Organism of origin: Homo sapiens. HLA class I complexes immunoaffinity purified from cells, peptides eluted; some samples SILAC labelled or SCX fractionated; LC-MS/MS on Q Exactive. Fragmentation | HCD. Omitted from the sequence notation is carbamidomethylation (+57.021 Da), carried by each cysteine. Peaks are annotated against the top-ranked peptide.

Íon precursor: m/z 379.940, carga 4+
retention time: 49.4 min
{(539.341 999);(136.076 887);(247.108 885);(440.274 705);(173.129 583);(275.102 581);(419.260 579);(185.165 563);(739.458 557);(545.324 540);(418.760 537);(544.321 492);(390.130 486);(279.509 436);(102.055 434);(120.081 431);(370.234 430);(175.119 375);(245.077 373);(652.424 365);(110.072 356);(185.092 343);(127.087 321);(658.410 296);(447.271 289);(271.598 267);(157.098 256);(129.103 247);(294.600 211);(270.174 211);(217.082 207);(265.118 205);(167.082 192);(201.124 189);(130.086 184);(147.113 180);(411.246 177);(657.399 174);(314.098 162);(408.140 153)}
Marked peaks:
y1 +K: 147.113
y3 +HR: 440.274
y4 +V: 539.341
y4++: 270.174
y5 +I: 652.424
y6 +S: 739.458
y6++: 370.234
y7++ +P: 418.760
y7+++: 279.509
y8++ +G: 447.271
b3 +EYD: 408.140
y1-H2O: 129.103
y1-NH3: 130.086
b2-H2O: 275.102
b3-H2O: 390.130
a1: 102.055
a2: 265.118
int(PS-CO): 157.098
int(PS-H2O): 167.082
int(SI-CO): 173.129
int(PS): 185.092
int(SI): 201.124
int(ES): 217.082
int(DE): 245.077
H immonium: 110.072
Y immonium: 136.076
y7++ iso1: 419.260
Candidate: EYDESGPSIVHRK [99%]
Modifications: none
Formula: C65H101N19O23
Explained intensity: 69%
Bond coverage: 8 of 12
Neutral mass: 1515.731 Da
Order not shown by the fragments: E1-D3, E4-S5, H11-R12